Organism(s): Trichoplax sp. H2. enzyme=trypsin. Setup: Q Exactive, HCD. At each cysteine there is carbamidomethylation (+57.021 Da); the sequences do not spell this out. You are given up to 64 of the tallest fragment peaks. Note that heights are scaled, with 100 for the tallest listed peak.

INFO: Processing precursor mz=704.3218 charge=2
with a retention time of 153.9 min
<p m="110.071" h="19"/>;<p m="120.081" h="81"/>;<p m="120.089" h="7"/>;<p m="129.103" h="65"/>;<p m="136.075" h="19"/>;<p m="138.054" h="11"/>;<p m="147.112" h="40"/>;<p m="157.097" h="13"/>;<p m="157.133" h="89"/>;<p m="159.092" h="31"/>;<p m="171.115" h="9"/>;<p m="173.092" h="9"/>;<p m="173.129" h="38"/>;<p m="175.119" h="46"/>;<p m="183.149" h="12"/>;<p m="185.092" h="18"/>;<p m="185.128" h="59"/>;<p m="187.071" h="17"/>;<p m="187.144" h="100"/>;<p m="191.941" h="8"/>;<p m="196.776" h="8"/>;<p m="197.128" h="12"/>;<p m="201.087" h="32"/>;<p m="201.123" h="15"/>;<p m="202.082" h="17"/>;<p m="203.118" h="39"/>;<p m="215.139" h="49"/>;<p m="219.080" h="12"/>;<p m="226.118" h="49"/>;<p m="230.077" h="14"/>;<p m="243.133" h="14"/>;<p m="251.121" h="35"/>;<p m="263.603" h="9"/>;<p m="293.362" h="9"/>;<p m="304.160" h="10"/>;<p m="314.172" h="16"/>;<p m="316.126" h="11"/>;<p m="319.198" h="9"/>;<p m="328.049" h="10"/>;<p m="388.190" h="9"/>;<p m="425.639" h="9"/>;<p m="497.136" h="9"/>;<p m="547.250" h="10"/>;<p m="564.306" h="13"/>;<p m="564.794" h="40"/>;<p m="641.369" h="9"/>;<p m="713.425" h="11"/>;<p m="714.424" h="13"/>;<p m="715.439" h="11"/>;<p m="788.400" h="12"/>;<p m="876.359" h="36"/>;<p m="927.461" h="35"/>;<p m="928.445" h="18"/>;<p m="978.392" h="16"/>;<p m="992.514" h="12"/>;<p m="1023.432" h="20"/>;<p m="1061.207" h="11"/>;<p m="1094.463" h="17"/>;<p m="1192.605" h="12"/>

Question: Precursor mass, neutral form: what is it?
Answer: 1406.629 Da, from (m/z − 1.00728) × 2.

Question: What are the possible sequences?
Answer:
* ALEAFDVDENER | confident

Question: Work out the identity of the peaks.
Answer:
* 120.08 = F immonium
* 157.13 = a2+
* 175.12 = y1+
* 185.13 = b2+
* 304.16 = y2+
* 314.17 = b3+
* 547.25 = y4+
* 876.36 = y7+
* 1023.43 = y8+
* 1094.46 = y9+

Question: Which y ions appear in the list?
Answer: y1, y2, y4, y7, y8 and y9.

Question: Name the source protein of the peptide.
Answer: EF-hand domain-containing protein (TRIADDRAFT_54259, B3RRJ3, Trichoplax adhaerens), residues 1124 to 1135.

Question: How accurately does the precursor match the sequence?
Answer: Error in ppm: -1.7 (calculated m/z 704.3230).

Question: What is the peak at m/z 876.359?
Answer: What appears at m/z 876.359 is y7+, namely the last 7 residues (DVDENER), charge 1+.